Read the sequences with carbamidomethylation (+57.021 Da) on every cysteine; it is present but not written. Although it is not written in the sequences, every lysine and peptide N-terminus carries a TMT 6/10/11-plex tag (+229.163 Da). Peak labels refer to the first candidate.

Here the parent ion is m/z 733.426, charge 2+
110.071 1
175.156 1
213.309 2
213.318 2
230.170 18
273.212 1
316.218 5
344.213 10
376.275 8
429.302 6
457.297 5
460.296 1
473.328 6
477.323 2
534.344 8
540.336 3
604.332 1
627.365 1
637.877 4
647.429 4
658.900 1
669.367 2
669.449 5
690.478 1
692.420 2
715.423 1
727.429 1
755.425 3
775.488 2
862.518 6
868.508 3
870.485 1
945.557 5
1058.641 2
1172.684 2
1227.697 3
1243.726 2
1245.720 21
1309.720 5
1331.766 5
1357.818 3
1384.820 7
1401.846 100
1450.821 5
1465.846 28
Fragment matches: 1465.85 parent, 230.17 tag ion, 344.21 b1, 534.34 y3, 376.28 y1, 429.30 a2, 862.52 y6, 316.22 a1, 457.30 b2, 945.56 y7-CH4SO, 647.43 y4, 755.43 b5-CH4SO, 868.51 b6-CH4SO, 540.34 b3-CH4SO, 1058.64 y8-CH4SO, 477.32 y2, 775.49 y5, 627.37 b4-CH4SO, 460.30 y2-NH3, 604.33 b3
Proposed sequence: NLM(+15.99)SQLGTK, probability 99%
PTMs: oxidation on M3
Formula: C57[13C]8H114N14[15N]2O19S
Bond coverage: 8 of 8
Protein match: Syntaxin-12 (STX12, Q86Y82)
Observed mass: 1464.837 Da

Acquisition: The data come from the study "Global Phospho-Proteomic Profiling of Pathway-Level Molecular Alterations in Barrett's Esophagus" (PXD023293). Sample source (organism): Homo sapiens. Proteins were cut into peptides with trypsin. Run on Q Exactive HF-X. Fragments with a clear isotope pattern were recalculated as singly charged ions.